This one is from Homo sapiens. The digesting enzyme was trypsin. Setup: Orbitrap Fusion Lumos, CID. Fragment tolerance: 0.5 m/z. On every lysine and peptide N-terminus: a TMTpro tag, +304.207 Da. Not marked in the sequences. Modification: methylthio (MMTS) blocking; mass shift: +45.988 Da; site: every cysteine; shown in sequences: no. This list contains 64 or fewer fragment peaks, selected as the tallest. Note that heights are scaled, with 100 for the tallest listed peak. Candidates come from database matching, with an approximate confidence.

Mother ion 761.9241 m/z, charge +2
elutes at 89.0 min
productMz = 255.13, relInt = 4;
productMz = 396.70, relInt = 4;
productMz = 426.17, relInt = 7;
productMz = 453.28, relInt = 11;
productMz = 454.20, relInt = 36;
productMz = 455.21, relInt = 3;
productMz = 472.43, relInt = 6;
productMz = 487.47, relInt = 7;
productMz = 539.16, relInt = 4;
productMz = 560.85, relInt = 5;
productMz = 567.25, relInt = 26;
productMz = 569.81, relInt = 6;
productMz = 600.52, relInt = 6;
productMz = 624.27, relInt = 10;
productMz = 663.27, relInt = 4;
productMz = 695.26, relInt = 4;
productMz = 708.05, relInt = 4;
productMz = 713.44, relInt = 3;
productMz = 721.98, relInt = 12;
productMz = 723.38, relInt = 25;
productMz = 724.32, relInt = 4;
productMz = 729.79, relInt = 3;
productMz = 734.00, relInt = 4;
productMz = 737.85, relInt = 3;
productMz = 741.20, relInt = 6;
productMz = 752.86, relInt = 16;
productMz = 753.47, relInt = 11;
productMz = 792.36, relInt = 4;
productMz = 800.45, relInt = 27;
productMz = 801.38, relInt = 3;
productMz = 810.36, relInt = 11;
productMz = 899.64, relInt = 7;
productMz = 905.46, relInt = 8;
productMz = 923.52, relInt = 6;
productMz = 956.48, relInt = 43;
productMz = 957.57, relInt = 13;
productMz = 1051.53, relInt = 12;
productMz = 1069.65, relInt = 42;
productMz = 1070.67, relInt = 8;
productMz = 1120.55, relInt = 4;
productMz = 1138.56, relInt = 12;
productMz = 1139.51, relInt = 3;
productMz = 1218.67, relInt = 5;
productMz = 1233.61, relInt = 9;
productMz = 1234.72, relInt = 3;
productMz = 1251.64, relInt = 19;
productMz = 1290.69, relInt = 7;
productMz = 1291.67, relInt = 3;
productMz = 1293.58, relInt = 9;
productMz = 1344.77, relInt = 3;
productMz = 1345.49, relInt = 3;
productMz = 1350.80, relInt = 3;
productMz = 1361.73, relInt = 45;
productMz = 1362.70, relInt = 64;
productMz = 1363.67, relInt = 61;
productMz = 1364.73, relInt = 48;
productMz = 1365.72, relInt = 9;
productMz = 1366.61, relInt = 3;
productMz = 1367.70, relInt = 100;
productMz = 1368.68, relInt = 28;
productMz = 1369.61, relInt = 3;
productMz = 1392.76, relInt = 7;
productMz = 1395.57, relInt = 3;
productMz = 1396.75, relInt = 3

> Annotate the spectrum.
y9 956.48
y10 1069.65
b1 454.20
y7 800.45
b2 567.25
b4 723.38
b9 1251.64
p-H2O 2+ 752.86
y9 isotope 957.57
b8 1138.56
b7 1051.53
b5 810.36
b3 624.27
b9-H2O 1233.61
y10 isotope 1070.67
b6-H2O 905.46
a1 426.17
y8 899.64
b6 923.52
b8-H2O 1120.55
y2-NH3 255.13
b5-H2O 792.36
b4 isotope 724.32
y6 713.44
y7 isotope 801.38
b8 isotope 1139.51

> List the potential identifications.
CIGVSLQSLPR
Confidence in the match: 99%

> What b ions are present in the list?
b1, b2, b3, b4, b5, b6, b7, b8 and b9.

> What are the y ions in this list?
y6, y7, y8, y9 and y10.

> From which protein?
ALK tyrosine kinase receptor (ALK, Q9UM73), residues 1182 to 1192.

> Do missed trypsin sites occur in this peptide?
It has none.